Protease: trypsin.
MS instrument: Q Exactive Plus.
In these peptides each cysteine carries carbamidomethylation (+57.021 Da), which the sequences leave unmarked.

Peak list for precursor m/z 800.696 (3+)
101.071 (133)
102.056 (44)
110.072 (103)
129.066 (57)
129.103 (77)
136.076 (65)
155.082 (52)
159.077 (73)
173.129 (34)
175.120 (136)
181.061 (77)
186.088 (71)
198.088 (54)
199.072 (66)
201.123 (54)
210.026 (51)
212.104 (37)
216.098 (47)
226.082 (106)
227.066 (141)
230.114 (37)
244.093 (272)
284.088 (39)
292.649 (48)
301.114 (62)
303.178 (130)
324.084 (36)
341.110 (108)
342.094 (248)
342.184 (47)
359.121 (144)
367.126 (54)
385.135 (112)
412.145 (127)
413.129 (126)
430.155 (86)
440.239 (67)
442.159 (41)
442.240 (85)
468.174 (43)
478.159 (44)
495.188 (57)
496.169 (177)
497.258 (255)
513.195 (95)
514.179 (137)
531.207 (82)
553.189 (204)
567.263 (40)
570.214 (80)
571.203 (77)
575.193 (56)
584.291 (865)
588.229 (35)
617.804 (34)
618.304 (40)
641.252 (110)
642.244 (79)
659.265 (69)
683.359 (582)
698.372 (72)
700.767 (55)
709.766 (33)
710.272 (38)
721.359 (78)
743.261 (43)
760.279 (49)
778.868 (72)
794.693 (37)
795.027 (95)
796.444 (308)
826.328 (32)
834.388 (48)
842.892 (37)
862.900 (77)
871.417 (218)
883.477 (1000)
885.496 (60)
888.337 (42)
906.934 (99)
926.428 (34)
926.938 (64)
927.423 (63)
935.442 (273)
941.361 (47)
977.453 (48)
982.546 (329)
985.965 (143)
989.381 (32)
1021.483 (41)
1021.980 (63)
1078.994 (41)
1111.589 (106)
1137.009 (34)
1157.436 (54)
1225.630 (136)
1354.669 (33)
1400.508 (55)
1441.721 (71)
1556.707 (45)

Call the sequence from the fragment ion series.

The precursor at m/z 800.696, charge 3+, has a neutral mass of 2399.066 Da.

From the C-terminus, the y series, with water plus one proton (19.018) as its origin:
y1 175.120: +156.102 = R
y2 303.178: +128.058 = Q
y3 440.239: +137.061 = H
y4 497.258: +57.019 = G
y5 584.291: +87.033 = S
y6 683.359: +99.068 = V
y7 796.444: +113.085 = L/I
y8 883.477: +87.033 = S
y9 982.546: +99.069 = V
y10 1111.589: +129.043 = E
y11 1225.630: +114.041 = N
y12 1354.669: +129.039 = E
Gap from the last y ion to MH+: 1045.40 = an unassigned stretch

For the b series, read from the N-terminus and start from a proton (1.007):
b2 244.093: +243.086 = a gap that could be D + Q, or E + N, or G + W
b3 359.121: +115.028 = D
b4 430.155: +71.034 = A
b5 531.207: +101.052 = T
b6 588.229: +57.022 = G
b7 659.265: +71.036 = A

The complement of y 1354.669 lies 387.15 from b 659.265: an unassigned stretch

Combined: (243.086 Da)DATGA(387.15 Da)ENEVSLVSGHQR. These steps give only the mass of each gap. Each L may be isoleucine.

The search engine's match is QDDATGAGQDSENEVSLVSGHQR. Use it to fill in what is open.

243.086 Da is QD, whose residues add up to 243.086.
387.15 Da is GQDS, whose residues add up to 387.139.
The peptide's calculated mass is 2399.059 Da.

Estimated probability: 99%
Peak labels:
175.12 y1
303.18 y2
440.24 y3
497.26 y4
584.29 y5
292.65 y5^2
683.36 y6
342.18 y6^2
796.44 y7
883.48 y8
442.24 y8^2
982.55 y9
1111.59 y10
1225.63 y11
1354.67 y12
1441.72 y13
721.36 y13^2
778.87 y14^2
842.89 y15^2
871.42 y16^2
906.93 y17^2
935.44 y18^2
985.97 y19^2
1021.48 y20^2
1078.99 y21^2
244.09 b2
359.12 b3
430.16 b4
531.21 b5
588.23 b6
659.27 b7
567.26 y5-NH3
834.39 y15-NH3^2
862.90 y16-NH3^2
926.43 y18-H2O^2
926.94 y18-NH3^2
977.45 y19-NH3^2
226.08 b2-H2O
227.07 b2-NH3
341.11 b3-H2O
342.09 b3-NH3
412.15 b4-H2O
413.13 b4-NH3
513.20 b5-H2O
514.18 b5-NH3
570.21 b6-H2O
571.20 b6-NH3
641.25 b7-H2O
642.24 b7-NH3
826.33 b9-H2O
941.36 b10-H2O
1157.44 b12-H2O
1400.51 b14-H2O
101.07 a1
216.10 a2
794.69 p-H2O^3
795.03 p-NH3^3
129.07 internal GA
159.08 internal TG
173.13 internal SL-CO
186.09 internal GQ
201.12 internal SL
212.10 internal ATG-H2O
230.11 internal ATG
301.11 internal GQD
102.06 E immonium
110.07 H immonium
1021.98 y20^2+i